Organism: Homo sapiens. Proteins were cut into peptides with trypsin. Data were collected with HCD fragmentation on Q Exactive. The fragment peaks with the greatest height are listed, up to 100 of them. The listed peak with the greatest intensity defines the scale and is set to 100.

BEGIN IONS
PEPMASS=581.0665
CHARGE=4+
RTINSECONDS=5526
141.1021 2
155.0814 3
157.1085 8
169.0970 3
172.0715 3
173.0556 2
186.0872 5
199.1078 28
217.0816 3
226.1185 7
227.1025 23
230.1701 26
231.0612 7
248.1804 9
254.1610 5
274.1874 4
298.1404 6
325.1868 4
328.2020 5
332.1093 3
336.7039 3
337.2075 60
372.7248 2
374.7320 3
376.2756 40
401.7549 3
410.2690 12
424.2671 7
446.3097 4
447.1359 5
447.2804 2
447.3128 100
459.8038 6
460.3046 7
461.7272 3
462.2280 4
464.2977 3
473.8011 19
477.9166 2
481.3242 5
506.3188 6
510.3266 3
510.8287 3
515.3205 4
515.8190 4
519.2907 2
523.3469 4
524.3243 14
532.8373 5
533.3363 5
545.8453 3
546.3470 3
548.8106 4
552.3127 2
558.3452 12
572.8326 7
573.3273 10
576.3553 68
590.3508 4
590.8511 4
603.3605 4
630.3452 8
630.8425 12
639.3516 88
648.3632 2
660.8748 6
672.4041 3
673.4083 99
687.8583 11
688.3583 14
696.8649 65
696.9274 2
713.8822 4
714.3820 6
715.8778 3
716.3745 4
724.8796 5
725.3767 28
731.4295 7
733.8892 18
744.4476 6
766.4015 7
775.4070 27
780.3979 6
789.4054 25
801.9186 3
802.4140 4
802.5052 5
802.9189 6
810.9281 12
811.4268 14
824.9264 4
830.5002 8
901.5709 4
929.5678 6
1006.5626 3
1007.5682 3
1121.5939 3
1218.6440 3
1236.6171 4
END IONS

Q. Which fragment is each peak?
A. 376.2756 = y(1) | 447.3128 = y(2) | 576.3553 = y(3) | 673.4083 = y(4) | 337.2075 = y(4)++ | 744.4476 = y(5) | 372.7248 = y(5)++ | 254.1610 = b(2) | 523.3469 = b(4) | 374.7320 = b(6)++ | 424.2671 = b(7)++ | 473.8011 = b(8)++ | 524.3243 = b(9)++ | 639.3516 = b(11)++ | 696.8649 = b(12)++ | 725.3767 = b(13)++ | 789.4054 = b(14)++ | 824.9264 = b(15)++ | 558.3452 = y(3)-H2O | 328.2020 = y(4)-H2O++ | 506.3188 = b(4)-NH3 | 731.4295 = b(6)-NH3 | 830.5002 = b(7)-NH3 | 929.5678 = b(8)-NH3 | 515.3205 = b(9)-H2O++ | 572.8326 = b(10)-H2O++ | 573.3273 = b(10)-NH3++ | 630.3452 = b(11)-H2O++ | 630.8425 = b(11)-NH3++ | 687.8583 = b(12)-H2O++ | 688.3583 = b(12)-NH3++ | 716.3745 = b(13)-H2O++ | 780.3979 = b(14)-H2O++ | 141.1021 = int. AP-CO | 169.0970 = int. AP | 173.0556 = int. DG | 186.0872 = int. GQ | 199.1078 = int. PE-CO | 217.0816 = int. TD | 226.1185 = int. PQ | 227.1025 = int. PE | 231.0612 = int. DD | 298.1404 = int. APE | 325.1868 = int. PQV | 332.1093 = int. TDD | 447.1359 = int. TDDD | 464.2977 = int. PLRP | 230.1701 = whole tag | 515.8190 = b(9)-H2O++ M+1

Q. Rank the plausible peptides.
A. RPLRPQVVTDDDGQAPEAK[TMT6plex] 99%